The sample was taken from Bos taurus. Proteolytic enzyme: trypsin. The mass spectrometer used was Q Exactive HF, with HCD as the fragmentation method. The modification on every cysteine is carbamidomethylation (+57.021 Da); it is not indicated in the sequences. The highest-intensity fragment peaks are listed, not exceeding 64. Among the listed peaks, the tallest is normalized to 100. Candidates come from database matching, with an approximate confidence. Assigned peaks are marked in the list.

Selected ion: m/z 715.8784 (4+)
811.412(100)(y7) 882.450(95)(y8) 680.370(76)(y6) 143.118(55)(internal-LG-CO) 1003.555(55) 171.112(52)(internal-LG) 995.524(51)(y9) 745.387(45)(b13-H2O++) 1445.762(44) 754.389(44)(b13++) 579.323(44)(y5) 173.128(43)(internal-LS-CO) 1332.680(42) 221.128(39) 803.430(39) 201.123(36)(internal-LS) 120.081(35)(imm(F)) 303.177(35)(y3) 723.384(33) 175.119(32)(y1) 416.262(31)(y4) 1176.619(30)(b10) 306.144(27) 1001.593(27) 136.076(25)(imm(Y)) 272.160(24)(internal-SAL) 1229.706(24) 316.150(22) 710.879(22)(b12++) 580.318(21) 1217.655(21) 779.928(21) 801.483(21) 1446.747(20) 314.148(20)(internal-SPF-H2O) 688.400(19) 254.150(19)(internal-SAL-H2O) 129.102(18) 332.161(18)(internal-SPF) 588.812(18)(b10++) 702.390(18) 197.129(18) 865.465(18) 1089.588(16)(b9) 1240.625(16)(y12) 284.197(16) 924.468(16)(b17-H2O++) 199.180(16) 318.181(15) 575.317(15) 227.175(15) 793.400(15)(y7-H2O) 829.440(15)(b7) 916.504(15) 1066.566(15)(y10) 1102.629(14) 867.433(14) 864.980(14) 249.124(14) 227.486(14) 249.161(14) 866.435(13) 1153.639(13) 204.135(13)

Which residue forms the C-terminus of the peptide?
Arginine [R].

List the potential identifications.
1) KSEKENIFLSPFSISSALAMTYLGAR (0.99)

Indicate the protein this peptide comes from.
Serpin domain-containing protein (LOC786410, F1MMS7), residues 54 to 79; the same sequence is also encoded elsewhere (other genes: 5).

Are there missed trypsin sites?
2 skipped, after K1 and K4.